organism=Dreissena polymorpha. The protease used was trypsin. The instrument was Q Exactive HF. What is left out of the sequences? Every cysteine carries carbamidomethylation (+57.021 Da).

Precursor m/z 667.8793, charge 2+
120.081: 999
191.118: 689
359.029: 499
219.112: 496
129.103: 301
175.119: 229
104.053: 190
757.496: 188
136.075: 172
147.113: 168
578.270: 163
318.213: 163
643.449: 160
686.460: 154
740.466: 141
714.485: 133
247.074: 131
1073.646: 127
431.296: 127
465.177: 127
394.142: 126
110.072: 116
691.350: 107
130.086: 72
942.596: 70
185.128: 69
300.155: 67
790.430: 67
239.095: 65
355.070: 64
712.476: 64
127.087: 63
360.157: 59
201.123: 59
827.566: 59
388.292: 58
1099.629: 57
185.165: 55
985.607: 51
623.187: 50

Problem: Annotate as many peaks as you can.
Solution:
147.113	y1
318.213	y2
431.296	y3
686.460	y6
757.496	y7
985.607	y9
219.112	b2
465.177	b4
578.270	b5
129.103	y1-H2O
130.086	y1-NH3
740.466	y7-NH3
1099.629	y10-NH3
191.118	a2
185.128	internal-LA
247.074	internal-MD
300.155	internal-DLA
360.157	internal-MDL
394.142	internal-FMD
104.053	immonium M
120.081	immonium F

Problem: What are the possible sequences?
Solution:
  AFMDLAAAILK(carb)K: 90%

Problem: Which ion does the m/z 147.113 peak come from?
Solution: m/z 147.113 is labelled y1, which refers to the last residue (K), charge 1+.